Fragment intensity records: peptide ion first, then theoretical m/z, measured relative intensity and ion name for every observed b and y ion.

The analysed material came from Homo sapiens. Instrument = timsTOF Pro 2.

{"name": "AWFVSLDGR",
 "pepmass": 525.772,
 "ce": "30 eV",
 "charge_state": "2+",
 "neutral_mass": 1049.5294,
 "x": [232.14,258.12,347.17,405.19,547.28,591.29,646.35,704.38,793.42,819.40,979.50],
 "rel": [51.8,100.0,41.1,89.3,97.3,33.9,72.3,71.4,66.9,32.2,48.2],
 "ion": ["y2","b2","y3","b3","y5","b5","y6","b6","y7","b7","y8"]}

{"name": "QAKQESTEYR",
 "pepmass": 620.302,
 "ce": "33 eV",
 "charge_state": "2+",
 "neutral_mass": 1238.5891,
 "x": [338.18,568.27,585.30,655.30,784.35,912.41,1040.50],
 "rel": [12.2,44.4,27.8,100.0,65.6,56.7,56.7],
 "ion": ["y2","y4","b5","y5","y6","y7","y8"]}

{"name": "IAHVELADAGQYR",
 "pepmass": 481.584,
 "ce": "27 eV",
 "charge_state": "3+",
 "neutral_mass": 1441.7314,
 "x": [297.65,322.19,332.19,338.18,367.71,421.26,425.23,466.24,511.75,523.26,550.30,553.29,594.30,629.81,663.38,665.33,709.33,734.42,780.36,849.45,920.48,1022.49,1105.56,1121.56],
 "rel": [16.6,43.4,20.0,31.7,27.8,34.6,24.4,56.1,34.2,100.0,77.1,33.7,65.4,32.7,27.8,22.4,53.7,36.1,23.9,20.0,5.4,4.9,5.4,4.9],
 "ion": ["y5++","b3","b6++","y2","b7++","b4","b8++","y3","y9++","y4","b5","b11++","y5","y11++","b6","y12++","y6","b7","y7","b8","b9","y9","b11","y10"]}

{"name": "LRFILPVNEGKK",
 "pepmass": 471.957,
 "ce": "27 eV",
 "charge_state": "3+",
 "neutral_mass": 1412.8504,
 "x": [270.19,370.74,386.22,417.26,461.27,530.34,575.31,643.43,674.38,771.44,884.52],
 "rel": [43.6,74.6,45.5,100.0,80.0,43.6,70.9,96.4,92.7,100.0,100.0],
 "ion": ["b2","b6++","y7++","b3","y4","b4","y5","b5","y6","y7","y8"]}

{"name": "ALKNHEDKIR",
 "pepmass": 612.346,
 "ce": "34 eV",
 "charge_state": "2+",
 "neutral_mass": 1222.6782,
 "x": [313.22,416.30,427.27,531.32,564.33,660.37,693.37,797.43,808.39,911.47,936.49,1039.56,1049.57],
 "rel": [19.0,64.5,30.5,35.5,22.5,73.5,18.0,100.0,26.0,67.0,28.0,29.0,13.5],
 "ion": ["b3","y3","b4","y4","b5","y5","b6","y6","b7","y7","b8","y8","b9"]}

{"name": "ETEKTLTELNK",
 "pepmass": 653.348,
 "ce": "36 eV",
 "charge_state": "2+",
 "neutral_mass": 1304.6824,
 "x": [360.14,488.24,589.28,604.33,702.37,717.41,803.41,1045.54],
 "rel": [100.0,20.0,48.0,70.0,46.0,74.0,24.0,62.0],
 "ion": ["b3","b4","b5","y5","b6","y6","b7","b9"]}